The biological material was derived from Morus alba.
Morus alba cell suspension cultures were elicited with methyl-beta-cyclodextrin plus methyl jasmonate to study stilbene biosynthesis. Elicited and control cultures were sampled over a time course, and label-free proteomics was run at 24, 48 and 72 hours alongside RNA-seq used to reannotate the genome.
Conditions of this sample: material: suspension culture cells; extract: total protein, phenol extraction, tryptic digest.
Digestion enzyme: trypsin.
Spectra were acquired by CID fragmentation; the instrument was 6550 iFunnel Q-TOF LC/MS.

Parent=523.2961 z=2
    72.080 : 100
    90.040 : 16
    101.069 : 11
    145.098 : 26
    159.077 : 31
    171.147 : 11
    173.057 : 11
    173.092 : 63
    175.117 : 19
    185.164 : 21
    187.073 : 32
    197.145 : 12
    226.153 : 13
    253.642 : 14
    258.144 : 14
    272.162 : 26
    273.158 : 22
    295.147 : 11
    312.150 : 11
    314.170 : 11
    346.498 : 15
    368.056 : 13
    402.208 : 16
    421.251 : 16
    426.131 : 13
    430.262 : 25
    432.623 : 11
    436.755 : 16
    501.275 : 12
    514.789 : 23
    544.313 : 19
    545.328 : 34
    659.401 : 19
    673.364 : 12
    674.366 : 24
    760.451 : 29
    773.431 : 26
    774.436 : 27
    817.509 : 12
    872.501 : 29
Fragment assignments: none
First choice: no reliable match
Observed mass: 1044.578 Da